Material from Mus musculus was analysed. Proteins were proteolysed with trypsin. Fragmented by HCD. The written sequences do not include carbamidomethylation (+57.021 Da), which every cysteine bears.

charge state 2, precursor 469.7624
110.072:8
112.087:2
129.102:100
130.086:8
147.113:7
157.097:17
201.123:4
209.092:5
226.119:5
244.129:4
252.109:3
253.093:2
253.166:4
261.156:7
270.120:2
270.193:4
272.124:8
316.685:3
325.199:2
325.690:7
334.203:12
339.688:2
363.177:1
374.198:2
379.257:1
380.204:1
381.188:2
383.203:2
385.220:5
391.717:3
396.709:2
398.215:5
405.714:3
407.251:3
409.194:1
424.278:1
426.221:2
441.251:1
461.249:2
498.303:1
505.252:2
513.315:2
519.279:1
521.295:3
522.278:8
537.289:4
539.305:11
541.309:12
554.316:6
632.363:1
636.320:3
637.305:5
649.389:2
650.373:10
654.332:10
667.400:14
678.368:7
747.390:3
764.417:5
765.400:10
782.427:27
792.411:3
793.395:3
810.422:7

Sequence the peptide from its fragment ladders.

The precursor ion (m/z 469.7624, charge 2+) has a neutral mass of 937.510 Da.

y series, read from the C-terminus, starting from water plus a proton (19.018):
y1 147.113: +128.095 = K
y2 261.156: +114.043 = N
y3 398.215: +137.059 = H
y4 554.316: +156.101 = R
y5 667.400: +113.084 = L/I
y6 782.427: +115.027 = D
From the last y ion up to MH+: 156.09 = a gap (could be R, or G + V, in either order)

In the b series, reading runs from the N-terminus and begins at a proton (1.007):
b(n) 157.097: +156.090 = a gap (could be R, or G + V, in either order)
b(n) 272.124: +115.027 = D
b(n) 541.309: +269.185 = a gap (could be L/I + R, in either order)
b(n) 678.368: +137.059 = H
b(n) 792.411: +114.043 = N
From the final b ion to the whole peptide (MH+ minus water): 128.10 = K

From these steps alone: <gap 156.090>DLRHNK. Any L could be I.

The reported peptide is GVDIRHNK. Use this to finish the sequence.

GV accounts for the 156.090 gap (calc. 156.090).
The whole peptide comes to 937.509 Da, against 937.510 measured.

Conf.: confident, 99%
Interpreted peaks: [(147.11, "y(1)"), (261.16, "y(2)"), (398.22, "y(3)"), (554.32, "y(4)"), (667.40, "y(5)"), (334.20, "y(5)++"), (782.43, "y(6)"), (391.72, "y(6)++"), (441.25, "y(7)++"), (157.10, "b(2)"), (272.12, "b(3)"), (541.31, "b(5)"), (678.37, "b(6)"), (339.69, "b(6)++"), (792.41, "b(7)"), (396.71, "b(7)++"), (130.09, "y(1)-NH3"), (380.20, "y(3)-H2O"), (381.19, "y(3)-NH3"), (537.29, "y(4)-NH3"), (650.37, "y(5)-NH3"), (325.69, "y(5)-NH3++"), (764.42, "y(6)-H2O"), (765.40, "y(6)-NH3"), (383.20, "y(6)-NH3++"), (129.10, "a(2)"), (244.13, "a(3)"), (513.32, "a(5)"), (461.25, "p-NH3++"), (252.11, "internal-HN"), (270.19, "internal-IR"), (385.22, "internal-DIR"), (407.25, "internal-IRH"), (521.30, "internal-IRHN"), (522.28, "internal-DIRH"), (110.07, "H immonium"), (112.09, "R-NH3 immonium")]